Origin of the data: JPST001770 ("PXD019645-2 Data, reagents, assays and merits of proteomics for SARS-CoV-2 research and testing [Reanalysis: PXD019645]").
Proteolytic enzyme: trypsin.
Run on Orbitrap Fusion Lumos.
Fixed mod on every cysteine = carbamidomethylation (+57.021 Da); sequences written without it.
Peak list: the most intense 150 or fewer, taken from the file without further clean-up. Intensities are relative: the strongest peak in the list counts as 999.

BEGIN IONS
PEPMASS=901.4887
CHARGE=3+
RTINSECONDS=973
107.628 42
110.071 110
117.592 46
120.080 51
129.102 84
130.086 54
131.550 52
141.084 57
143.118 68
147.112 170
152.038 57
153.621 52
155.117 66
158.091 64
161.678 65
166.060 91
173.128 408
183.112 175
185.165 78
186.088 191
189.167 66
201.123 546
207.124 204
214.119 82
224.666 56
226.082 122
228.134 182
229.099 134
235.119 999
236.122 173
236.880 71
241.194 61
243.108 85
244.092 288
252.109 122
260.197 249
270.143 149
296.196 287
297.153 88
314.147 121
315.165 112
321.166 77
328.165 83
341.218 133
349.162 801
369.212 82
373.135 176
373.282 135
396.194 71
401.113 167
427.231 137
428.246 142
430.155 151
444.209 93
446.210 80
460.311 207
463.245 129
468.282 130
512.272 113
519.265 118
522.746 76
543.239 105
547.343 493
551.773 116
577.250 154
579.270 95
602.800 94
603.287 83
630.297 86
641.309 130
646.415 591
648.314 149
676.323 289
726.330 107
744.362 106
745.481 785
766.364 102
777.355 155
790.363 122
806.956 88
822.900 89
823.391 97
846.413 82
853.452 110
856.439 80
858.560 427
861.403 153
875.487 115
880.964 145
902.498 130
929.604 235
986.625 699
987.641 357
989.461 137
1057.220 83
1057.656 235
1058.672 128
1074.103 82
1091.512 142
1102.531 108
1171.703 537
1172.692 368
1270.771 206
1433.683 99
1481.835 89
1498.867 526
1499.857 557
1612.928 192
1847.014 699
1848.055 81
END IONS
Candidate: LSLNEEGIPHNPMVNAGAIVVSSLIK [0.99]
Calculated monoisotopic mass: 2701.4473 Da; Cleavages seen: 19 of 25; Precursor neutral mass: 2701.444 Da; Order not fixed by the main ion series: L1-S2, L3-N4, E5-I8, P12-M13
Annotation:
imm H	110.071
y1-H2O	129.102
y1-NH3	130.086
y1	147.112
int. NA-CO	158.091
a2	173.128
b2-H2O	183.112
int. NA	186.088
b2	201.123
int. PH-CO	207.124
int. VN	214.119
int. NE-H2O	226.082
int. LN	228.134
int. PM	229.099
int. PH	235.119
int. PH M+1	236.122
int. NAG	243.108
int. NE	244.092
int. HN	252.109
y2	260.197
b3-H2O	296.196
int. SLN-H2O	297.153
int. NAGA	314.147
int. SLN	315.165
int. GAIV	341.218
int. PHN	349.162
int. NEE	373.135
y3	373.282
b4	428.246
int. NEEG	430.155
int. SLNE	444.209
y4	460.311
y5	547.343
int. PHNPM	577.250
b11++	602.800
y6	646.415
int. PHNPMV	676.323
b7-NH3	726.330
y7	745.481
y16++	806.956
b8	856.439
y8	858.560
y17++	875.487
y9	929.604
y10	986.625
y11	1057.656
y12	1171.703
y13	1270.771
y15-NH3	1481.835
y15	1498.867
y18	1847.014